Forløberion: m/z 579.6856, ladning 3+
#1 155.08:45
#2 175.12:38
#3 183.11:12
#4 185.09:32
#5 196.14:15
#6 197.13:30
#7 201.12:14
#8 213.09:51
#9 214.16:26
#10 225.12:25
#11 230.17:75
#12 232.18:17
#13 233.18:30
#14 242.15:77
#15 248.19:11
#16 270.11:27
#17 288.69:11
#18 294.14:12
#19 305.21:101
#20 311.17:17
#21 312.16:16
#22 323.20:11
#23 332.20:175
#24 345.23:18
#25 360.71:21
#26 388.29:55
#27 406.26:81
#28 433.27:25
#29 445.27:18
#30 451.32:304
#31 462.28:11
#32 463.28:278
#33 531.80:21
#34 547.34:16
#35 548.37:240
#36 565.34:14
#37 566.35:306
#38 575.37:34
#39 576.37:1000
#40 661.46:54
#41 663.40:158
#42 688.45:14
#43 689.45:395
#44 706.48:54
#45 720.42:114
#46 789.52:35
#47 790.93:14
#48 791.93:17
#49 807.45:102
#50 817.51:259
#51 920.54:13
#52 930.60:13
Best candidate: [+304.2071]-TGLLQLSGPDK[+304.2071] - 99%
Error: +1.2 ppm
Intensity explained: 87%
Bond coverage: 10 of 10
Protein: Inter alpha-trypsin inhibitor, heavy chain 4 (Itih4, F7EYF5)
Protein positions: 841-851
Organism: Rattus norvegicus
Precursor neutral mass: 1736.035 Da
Peak identities: 155.08 -> GP internal, 183.11 -> LS-H2O internal, 185.09 -> PD-CO internal, 201.12 -> LS internal, 213.09 -> PD internal, 214.16 -> LQ-CO internal, 242.15 -> LQ internal, 270.11 -> GPD internal, 305.21 -> whole tag, 323.20 -> y3-H2O^2, 332.20 -> y3^2, 360.71 -> y4^2, 406.26 -> b1, 445.27 -> b2-H2O, 451.32 -> y1, 463.28 -> b2, 548.37 -> a3, 566.35 -> y2, 576.37 -> b3, 661.46 -> a4, 663.40 -> y3, 689.45 -> b4, 720.42 -> y4, 789.52 -> a5, 807.45 -> y5, 817.51 -> b5, 920.54 -> y6, 930.60 -> b6

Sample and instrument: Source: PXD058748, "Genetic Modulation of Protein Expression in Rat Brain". Source organism: Rattus norvegicus. Experimental condition: material: whole brain. The digestion used trypsin. Setup: Orbitrap Fusion, HCD.